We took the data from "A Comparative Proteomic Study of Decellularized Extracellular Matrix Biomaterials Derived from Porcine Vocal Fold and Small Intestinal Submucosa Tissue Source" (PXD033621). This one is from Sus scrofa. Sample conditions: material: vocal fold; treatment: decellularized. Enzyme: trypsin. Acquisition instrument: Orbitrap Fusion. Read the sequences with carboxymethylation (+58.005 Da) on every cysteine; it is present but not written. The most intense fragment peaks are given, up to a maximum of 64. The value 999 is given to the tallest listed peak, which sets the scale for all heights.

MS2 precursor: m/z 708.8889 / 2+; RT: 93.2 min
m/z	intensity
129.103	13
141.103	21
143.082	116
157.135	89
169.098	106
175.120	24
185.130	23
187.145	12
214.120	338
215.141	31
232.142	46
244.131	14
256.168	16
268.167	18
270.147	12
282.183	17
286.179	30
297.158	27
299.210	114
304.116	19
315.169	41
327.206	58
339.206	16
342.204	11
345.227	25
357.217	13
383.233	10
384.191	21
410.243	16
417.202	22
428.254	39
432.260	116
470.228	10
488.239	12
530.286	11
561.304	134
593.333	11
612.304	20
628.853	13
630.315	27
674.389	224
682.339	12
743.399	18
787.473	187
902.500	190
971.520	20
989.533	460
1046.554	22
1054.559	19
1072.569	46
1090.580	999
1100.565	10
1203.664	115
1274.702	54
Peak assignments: 175.120 y1, 232.142 y2, 345.227 y3, 432.260 y4, 561.304 y5, 674.389 y6, 787.473 y7, 902.500 y8, 989.533 y9, 1090.580 y10, 1203.664 y11, 1274.702 y12, 143.082 b2, 214.120 b3, 327.206 b4, 428.254 b5, 630.315 b7, 743.399 b8, 1072.569 b11, 971.520 y9-H2O, 593.333 y11-H2O^2, 628.853 y12-H2O^2, 410.243 b5-H2O, 612.304 b7-H2O, 1054.559 b11-H2O, 299.210 a4, 157.135 internal-AI-CO, 185.130 internal-AI, 187.145 internal-IT-CO, 215.141 internal-IT, 256.168 internal-AAI, 268.167 internal-AIT-H2O, 286.179 internal-AIT, 304.116 internal-TSD, 342.204 internal-DIL, 357.217 internal-AAIT, 417.202 internal-ITSD
Likeliest peptide: AAAITSDILESLGR, probability 99%
Mods: none; Elemental formula: C60H105N17O22; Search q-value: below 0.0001; Order not shown by the fragments: none